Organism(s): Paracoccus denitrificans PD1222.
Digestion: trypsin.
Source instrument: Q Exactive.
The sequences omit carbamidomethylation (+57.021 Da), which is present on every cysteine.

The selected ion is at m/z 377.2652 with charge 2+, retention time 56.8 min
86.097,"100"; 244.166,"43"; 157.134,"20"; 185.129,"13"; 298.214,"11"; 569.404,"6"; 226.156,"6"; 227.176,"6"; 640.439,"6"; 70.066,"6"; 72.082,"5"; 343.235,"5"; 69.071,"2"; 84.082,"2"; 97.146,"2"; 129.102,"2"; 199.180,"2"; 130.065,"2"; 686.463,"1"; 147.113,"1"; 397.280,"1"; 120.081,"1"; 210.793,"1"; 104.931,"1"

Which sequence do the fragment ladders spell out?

Precursor neutral mass is 752.516 Da (m/z 377.2652, charge state 2+).

y series, reading in from the C-terminus, initial value water plus a proton (19.018):
y1 147.113: +128.095 = K
y2 244.166: +97.053 = P
y3 343.235: +99.069 = V
y5 569.404: +226.169 = tentatively L/I + L/I
y6 640.439: +71.035 = A
The last y ion falls 113.08 short of MH+, which corresponds to L/I

The b ladder begins at 1.007 (a proton) and is read from the N-terminus:
b2 185.129: +184.122 = a gap that could be A + L/I
b3 298.214: +113.085 = L/I

From b 298.214, y 343.235 and the neutral mass: 113.08 = L/I

Answer: the peptide is IAILVPK, with calculated mass 752.516 Da. The masses do not tell L from I, so that choice is not read from the ladders.

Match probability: 99%
Fragment matches: y1 +K = 147.113, y2 +P = 244.166, y3 +V = 343.235, y5 +IL = 569.404, y6 +A = 640.439, b2 +IA = 185.129, b3 +I = 298.214, y1-18 = 129.102, y2-18 = 226.156, a2 = 157.134, internal-IL-28 = 199.180, internal-IL = 227.176, internal-AILV = 397.280, imm P = 70.066, imm V = 72.082, imm K-17 = 84.082, imm L/I = 86.097